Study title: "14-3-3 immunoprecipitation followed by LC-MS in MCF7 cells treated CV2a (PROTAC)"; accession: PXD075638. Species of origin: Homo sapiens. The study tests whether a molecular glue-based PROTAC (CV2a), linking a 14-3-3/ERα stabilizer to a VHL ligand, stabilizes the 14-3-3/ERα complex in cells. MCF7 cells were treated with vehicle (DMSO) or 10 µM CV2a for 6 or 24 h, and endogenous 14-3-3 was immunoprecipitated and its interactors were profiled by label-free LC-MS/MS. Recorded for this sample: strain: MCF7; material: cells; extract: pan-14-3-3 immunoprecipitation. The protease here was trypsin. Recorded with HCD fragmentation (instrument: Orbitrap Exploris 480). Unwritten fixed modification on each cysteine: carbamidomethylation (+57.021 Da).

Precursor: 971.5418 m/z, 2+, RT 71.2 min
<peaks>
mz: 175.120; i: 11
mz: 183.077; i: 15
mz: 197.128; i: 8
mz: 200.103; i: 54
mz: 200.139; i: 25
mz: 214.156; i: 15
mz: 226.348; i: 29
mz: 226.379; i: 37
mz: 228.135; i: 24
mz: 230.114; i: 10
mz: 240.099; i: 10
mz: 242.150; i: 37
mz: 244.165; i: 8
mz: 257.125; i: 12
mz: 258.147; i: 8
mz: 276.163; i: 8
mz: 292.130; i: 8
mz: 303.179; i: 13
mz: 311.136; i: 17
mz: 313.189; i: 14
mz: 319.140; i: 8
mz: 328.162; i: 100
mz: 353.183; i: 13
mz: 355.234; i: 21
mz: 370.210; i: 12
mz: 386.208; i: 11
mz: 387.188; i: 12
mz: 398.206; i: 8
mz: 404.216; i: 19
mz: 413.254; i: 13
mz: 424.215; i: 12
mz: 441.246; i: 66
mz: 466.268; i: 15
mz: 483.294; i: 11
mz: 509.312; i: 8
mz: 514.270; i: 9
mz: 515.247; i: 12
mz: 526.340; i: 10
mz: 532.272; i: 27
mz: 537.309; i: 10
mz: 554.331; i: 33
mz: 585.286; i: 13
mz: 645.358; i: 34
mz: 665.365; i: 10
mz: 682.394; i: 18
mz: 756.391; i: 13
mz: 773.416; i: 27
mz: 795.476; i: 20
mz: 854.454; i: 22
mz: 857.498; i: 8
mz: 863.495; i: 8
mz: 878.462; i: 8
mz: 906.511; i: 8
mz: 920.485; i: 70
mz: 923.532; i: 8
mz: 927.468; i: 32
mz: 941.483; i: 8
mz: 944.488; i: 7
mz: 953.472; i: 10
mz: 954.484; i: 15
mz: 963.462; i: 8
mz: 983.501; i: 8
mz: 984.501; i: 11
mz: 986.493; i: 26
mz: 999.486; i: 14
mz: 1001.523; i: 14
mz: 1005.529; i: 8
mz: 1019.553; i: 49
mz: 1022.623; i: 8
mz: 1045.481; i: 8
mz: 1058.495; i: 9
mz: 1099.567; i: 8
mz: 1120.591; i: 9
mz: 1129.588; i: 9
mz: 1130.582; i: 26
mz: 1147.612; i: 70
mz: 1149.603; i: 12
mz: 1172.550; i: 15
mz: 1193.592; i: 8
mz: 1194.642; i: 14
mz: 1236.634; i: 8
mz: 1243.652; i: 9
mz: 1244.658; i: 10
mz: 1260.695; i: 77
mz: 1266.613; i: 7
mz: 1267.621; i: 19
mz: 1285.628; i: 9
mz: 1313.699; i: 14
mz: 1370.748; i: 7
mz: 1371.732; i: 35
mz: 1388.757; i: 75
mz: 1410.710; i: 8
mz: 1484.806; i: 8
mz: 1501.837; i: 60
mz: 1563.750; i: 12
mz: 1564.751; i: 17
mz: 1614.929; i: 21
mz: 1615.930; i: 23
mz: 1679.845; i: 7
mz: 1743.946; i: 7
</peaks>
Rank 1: AQQLLQLQVFQLQQEK - 0.99
Precursor mass error: +0.4 ppm
Share of listed intensity explained: 64%
Stretches of unproven order: A1-Q2, Q14-K16
Annotation: 328.162 b3, 1260.695 y10, 1388.757 y11, 920.485 y7, 1147.612 y9, 441.246 b4, 1501.837 y12, 200.103 b2, 1019.553 y8, 242.150 internal QL, 1371.732 y11-NH3, 645.358 y5, 554.331 b5, 532.272 y4, 773.416 y6, 1130.582 y9-NH3, 200.139 internal QV-CO, 228.135 internal QV, 1615.930 y13 isotope, 355.234 internal QLL, 1614.929 y13, 795.476 b7, 404.216 y3, 682.394 b6, 311.136 b3-NH3, 214.156 internal QL-CO, 183.077 b2-NH3, 756.391 y6-NH3, 413.254 a4, 515.247 y4-NH3, 387.188 y3-NH3, 370.210 internal QQL, 257.125 internal QQ, 424.215 b4-NH3, 386.208 y3-H2O, 483.294 internal QQLL, 665.365 b6-NH3, 537.309 b5-NH3, 258.147 y2-H2O, 906.511 b8-NH3, 923.532 b8, 1484.806 y12-NH3, 1370.748 y11-H2O